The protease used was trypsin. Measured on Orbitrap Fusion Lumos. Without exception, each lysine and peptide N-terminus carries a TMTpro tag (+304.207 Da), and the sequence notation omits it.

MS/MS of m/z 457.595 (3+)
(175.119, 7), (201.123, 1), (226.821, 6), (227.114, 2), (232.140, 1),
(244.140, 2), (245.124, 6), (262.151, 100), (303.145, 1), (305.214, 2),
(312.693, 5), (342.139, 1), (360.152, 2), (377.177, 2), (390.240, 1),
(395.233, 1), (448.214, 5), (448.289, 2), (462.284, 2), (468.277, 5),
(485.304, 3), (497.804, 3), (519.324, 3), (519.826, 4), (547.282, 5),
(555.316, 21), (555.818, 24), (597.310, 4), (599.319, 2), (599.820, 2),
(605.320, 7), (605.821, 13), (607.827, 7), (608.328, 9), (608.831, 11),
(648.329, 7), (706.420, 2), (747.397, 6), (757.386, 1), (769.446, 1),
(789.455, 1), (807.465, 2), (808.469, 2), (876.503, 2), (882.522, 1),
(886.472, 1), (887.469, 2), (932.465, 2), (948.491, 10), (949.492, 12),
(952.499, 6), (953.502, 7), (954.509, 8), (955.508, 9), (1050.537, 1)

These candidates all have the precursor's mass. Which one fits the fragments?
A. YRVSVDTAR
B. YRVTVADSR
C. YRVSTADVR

The answer is B.

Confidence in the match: near certain, 99%
Matched peaks:
m/z 175.12: y(1)
m/z 201.12: internal VT
m/z 244.14: y(2)-H2O
m/z 245.12: y(2)-NH3
m/z 262.15: y(2)
m/z 305.21: intact tag
m/z 312.69: b(2)^2
m/z 360.15: y(3)-NH3
m/z 377.18: y(3)
m/z 448.21: y(4)
m/z 462.28: b(5)^2
m/z 468.28: b(1)
m/z 497.80: b(6)^2
m/z 547.28: y(5)
m/z 555.32: b(7)^2
m/z 555.82: b(7)^2+i
m/z 648.33: y(6)
m/z 706.42: b(3)-NH3
m/z 747.40: y(7)
m/z 807.47: b(4)-NH3
m/z 808.47: b(4)-NH3+i
m/z 886.47: y(8)-NH3